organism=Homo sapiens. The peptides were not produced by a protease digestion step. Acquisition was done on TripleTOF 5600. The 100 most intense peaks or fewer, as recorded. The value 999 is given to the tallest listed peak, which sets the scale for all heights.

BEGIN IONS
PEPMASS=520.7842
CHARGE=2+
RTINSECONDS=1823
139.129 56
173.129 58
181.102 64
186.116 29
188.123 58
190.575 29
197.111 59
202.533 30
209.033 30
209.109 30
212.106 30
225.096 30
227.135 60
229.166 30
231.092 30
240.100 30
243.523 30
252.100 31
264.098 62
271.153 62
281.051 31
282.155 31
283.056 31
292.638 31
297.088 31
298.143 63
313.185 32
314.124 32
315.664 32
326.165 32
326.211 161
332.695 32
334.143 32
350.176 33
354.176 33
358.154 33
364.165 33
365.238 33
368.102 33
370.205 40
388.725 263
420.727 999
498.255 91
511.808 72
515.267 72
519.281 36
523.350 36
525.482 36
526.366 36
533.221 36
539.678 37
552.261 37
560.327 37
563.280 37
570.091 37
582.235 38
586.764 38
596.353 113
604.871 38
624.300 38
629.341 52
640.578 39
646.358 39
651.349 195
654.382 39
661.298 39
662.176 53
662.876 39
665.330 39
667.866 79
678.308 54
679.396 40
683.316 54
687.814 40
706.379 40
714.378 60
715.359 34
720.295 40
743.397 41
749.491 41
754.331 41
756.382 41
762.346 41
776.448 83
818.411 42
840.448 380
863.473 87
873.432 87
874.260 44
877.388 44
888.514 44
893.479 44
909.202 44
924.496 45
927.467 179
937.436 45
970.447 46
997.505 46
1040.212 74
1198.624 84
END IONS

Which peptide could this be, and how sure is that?
ISPM[+15.9949]NRPPL
Confidence: 99%
Alternatives: none found

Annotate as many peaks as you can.
420.727: y(7)²⁺
840.448: y(7)
388.725: y(7)-CH4SO²⁺
927.467: y(8)
326.211: y(3)
596.353: y(5)
776.448: y(7)-CH4SO
173.129: a(2)
743.397: y(6)
679.396: y(6)-CH4SO
715.359: b(6)

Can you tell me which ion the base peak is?
The ion y(7)²⁺ gives the peak at m/z 420.727; it corresponds to the last 7 residues (PMNRPPL), charge 2+.

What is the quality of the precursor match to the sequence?
m/z calculated: 520.7815. Resulting error: +5.2 ppm.

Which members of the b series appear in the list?
b6.

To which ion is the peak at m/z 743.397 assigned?
You are looking at y(6) at m/z 743.397, which corresponds to the last 6 residues (MNRPPL), charge 1+.